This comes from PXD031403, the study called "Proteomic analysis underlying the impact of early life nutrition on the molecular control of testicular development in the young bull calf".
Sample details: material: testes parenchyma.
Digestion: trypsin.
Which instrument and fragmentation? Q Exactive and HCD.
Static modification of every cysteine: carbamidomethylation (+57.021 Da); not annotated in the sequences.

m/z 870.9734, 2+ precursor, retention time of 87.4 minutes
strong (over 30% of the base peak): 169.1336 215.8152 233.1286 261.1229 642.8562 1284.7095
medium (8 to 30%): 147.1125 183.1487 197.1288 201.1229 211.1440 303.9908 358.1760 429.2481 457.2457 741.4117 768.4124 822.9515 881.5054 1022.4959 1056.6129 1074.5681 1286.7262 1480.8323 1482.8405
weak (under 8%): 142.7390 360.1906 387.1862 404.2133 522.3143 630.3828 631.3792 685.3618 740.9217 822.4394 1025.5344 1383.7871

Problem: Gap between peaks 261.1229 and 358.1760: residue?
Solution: Delta = 97.0531; match: proline (P) (residue mass 97.0528).

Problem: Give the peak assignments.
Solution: 1284.7095 (y11); 233.1286 (a2); 261.1229 (b2); 642.8562 (y11 2+); 169.1336 (internal PV-CO); 358.1760 (b3); 1480.8323 (y13); 457.2457 (b4); 197.1288 (internal PV); 1074.5681 (y9); 429.2481 (a4); 183.1487 (internal PI-CO); 211.1440 (internal PI); 147.1125 (y1); 201.1229 (internal IS); 822.4394 (y14 2+); 740.9217 (y13 2+); 1383.7871 (y12); 630.3828 (y5); 404.2133 (y3); 360.1906 (internal YPV); 387.1862 (y3-NH3)

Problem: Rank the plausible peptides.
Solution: PYPVPISDEILIQEK
Confidence: 99%
Other possibilities: none found